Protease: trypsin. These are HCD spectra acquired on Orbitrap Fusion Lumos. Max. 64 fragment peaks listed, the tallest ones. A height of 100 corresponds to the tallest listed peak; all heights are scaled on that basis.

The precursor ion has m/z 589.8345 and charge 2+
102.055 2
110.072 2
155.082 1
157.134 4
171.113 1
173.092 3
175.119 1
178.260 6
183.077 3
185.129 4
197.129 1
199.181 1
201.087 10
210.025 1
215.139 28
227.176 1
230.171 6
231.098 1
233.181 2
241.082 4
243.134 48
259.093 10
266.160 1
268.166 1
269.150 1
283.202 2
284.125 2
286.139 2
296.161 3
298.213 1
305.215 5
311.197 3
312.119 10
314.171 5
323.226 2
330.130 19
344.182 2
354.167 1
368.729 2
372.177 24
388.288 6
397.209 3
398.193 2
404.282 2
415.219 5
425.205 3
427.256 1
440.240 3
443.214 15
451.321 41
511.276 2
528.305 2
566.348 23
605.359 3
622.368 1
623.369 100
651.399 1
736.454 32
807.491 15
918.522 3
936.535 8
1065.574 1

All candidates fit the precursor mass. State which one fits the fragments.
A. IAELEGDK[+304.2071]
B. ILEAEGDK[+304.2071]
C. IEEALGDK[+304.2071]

Answer C: IEEALGDK[+304.2071]. b and y ions that find a matching peak: 7 for A, 6 for B and 11 for C.

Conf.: 0.99
Peak assignments: imm. E (102.055); internal AL-CO (157.134); internal LG (171.113); internal EA-CO (173.092); internal EA-H2O (183.077); internal AL (185.129); internal EA (201.087); a_2 (215.139); internal EE-CO (231.098); internal EE-H2O (241.082); b_2 (243.134); internal EE (259.093); internal LGD (286.139); internal EAL-H2O (296.161); cleaved tag (305.215); internal EEA-H2O (312.119); internal EAL (314.171); internal EEA (330.130); a_3 (344.182); b_3-H2O (354.167); y_4++ (368.729); b_3 (372.177); a_4 (415.219); b_4-H2O (425.205); b_4 (443.214); y_1 (451.321); y_2 (566.348); y_3-H2O (605.359); y_3 (623.369); y_4 (736.454); y_5 (807.491); y_6-H2O (918.522); y_6 (936.535); y_7 (1065.574)